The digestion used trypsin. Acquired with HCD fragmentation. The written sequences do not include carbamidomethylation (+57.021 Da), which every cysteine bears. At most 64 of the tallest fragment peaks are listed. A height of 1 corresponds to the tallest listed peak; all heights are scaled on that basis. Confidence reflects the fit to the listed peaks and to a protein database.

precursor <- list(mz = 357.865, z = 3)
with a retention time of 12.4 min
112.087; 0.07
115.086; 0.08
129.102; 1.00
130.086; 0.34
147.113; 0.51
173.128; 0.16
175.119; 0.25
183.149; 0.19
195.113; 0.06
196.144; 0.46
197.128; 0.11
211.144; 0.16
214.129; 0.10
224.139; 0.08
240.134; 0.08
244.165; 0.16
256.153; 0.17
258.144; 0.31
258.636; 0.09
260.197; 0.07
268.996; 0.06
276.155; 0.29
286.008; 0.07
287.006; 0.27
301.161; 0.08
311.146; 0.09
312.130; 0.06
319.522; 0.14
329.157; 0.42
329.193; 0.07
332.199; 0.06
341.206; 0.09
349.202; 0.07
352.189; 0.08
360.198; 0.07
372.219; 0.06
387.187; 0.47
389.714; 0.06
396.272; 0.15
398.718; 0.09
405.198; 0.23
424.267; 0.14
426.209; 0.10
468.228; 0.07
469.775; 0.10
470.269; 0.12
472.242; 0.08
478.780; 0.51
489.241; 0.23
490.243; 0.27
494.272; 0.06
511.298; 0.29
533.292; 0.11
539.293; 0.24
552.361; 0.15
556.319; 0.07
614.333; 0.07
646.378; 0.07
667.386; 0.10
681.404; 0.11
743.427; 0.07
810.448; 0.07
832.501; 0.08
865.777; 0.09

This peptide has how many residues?
The peptide is 9 residues long.

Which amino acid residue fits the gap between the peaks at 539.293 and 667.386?
Observed difference: 128.093. Matching residue: lysine (K). Residue mass: 128.095.

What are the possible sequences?
N(+0.98)GRPLKEEK - almost certain, 99%

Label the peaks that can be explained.
112.087 -> Imm-R-NH3, 129.102 -> y1-H2O+, 130.086 -> y1-NH3+, 147.113 -> y1+, 183.149 -> PL-CO internal, 211.144 -> PL internal, 214.129 -> GR internal, 258.144 -> y2-H2O+, 258.636 -> y4-NH3++, 276.155 -> y2+, 301.161 -> a3+, 311.146 -> b3-H2O+, 312.130 -> b3-NH3+, 319.522 -> y8+++, 329.157 -> b3+, 352.189 -> prec-NH3+++, 372.219 -> y6++, 387.187 -> y3-H2O+, 389.714 -> b7-H2O++, 398.718 -> b7++, 405.198 -> y3+, 424.267 -> GRPL internal, 426.209 -> b4+, 469.775 -> y8-H2O++, 470.269 -> y8-NH3++, 478.780 -> y8++, 511.298 -> a5+, 533.292 -> y4+, 539.293 -> b5+, 646.378 -> y5+, 667.386 -> b6+, 743.427 -> y6+